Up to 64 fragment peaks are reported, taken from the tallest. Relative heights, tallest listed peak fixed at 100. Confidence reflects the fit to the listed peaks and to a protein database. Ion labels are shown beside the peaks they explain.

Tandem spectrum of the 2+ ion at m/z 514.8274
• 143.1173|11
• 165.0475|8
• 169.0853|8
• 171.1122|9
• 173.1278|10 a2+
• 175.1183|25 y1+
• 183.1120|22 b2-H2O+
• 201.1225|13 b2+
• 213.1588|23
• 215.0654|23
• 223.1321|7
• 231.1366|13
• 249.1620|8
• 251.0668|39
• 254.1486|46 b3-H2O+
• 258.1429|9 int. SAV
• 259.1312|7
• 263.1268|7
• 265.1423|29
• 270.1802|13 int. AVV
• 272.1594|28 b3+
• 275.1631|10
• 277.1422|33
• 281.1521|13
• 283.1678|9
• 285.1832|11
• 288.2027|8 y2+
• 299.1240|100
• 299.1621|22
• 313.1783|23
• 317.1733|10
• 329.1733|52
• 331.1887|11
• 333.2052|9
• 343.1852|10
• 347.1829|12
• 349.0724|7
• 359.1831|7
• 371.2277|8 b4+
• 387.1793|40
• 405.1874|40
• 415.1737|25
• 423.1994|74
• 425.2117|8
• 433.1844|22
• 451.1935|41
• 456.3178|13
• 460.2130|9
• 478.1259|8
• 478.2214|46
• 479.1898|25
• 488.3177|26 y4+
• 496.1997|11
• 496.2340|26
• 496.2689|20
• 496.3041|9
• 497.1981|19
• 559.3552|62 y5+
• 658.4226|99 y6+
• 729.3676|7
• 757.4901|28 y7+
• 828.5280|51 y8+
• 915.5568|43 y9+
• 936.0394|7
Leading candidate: LSAVVASILR
Estimated confidence: secure, 99%
PTMs: none | Share of listed intensity explained: 33% | Bond coverage: 8 of 9 | Measured neutral mass: 1027.640 Da | Order not shown by the fragments: S7-I8

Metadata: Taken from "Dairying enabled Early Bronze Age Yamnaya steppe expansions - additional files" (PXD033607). Ancient human dental calculus from archaeological individuals of the Eurasian steppe was analysed by shotgun proteomics to detect dietary proteins, especially milk proteins, as evidence of dairying. This deposit adds raw data for several individuals plus the extraction blanks processed alongside them. The sample: organism: Homo sapiens; material: dental calculus. Digestion was done with trypsin. Mass spectrometer Q Exactive HF, fragmentation HCD.